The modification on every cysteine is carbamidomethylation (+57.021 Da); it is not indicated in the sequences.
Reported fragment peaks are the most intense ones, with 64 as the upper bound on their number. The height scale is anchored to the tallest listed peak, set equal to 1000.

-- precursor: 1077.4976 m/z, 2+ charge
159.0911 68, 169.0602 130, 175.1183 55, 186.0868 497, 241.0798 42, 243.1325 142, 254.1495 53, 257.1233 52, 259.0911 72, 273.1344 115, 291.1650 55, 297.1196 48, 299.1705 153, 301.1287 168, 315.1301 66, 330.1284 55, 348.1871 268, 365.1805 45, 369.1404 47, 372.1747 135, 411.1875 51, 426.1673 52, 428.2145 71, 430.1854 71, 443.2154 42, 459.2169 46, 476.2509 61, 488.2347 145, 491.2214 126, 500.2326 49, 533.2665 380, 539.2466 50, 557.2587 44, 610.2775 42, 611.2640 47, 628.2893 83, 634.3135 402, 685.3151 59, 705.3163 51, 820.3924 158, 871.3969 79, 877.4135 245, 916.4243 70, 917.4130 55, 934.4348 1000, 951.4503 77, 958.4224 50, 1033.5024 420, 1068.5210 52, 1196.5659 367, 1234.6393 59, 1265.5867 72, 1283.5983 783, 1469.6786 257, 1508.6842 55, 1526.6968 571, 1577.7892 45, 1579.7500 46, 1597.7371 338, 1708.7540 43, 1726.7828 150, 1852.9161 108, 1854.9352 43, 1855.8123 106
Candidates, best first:
  GQIEEAGWSYVGGWTGQGGSK (confidence 0.99)
Formula: C95H136N26O32
Precursor error: -0.3 ppm
Share of listed intensity explained: 85%
Protein: ATP-dependent 6-phosphofructokinase, muscle type (Pfkm, P47857)
Order not fixed by the main ion series: G1-Q2, G16-Q17, G19-K21
Explained peaks: 934.4348 y10, 1283.5983 y13, 1526.6968 y15, 186.0868 b2, 1033.5024 y11, 634.3135 y7, 533.2665 y6, 1196.5659 y12, 1597.7371 y16, 348.1871 y4, 1469.6786 y14, 877.4135 y9, 301.1287 internal GGW, 820.3924 y8, 299.1705 b3, 1726.7828 y17, 243.1325 internal IE, 372.1747 internal IEE, 169.0602 b2-NH3, 1855.8123 y18, 628.2893 b6, 871.3969 b8, 1265.5867 y13-H2O, 259.0911 internal EE, 428.2145 b4, 916.4243 y10-H2O, 159.0911 immonium W, 685.3151 b7, 291.1650 y3, 1508.6842 y15-H2O, 917.4130 y10-NH3, 330.1284 internal EEA, 411.1875 b4-NH3, 958.4224 b9, 539.2466 b5-H2O, 500.2326 internal QIEE, 611.2640 b6-NH3, 459.2169 y5-NH3, 557.2587 b5, 1708.7540 y17-H2O, 241.0798 internal EE-H2O, 443.2154 internal IEEA, 610.2775 b6-H2O

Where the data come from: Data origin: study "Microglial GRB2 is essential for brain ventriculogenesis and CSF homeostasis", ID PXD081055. Organism(s): Mus musculus. Enzymatic digestion was performed using trypsin. Fragmentation: HCD; instrument: Q Exactive Plus.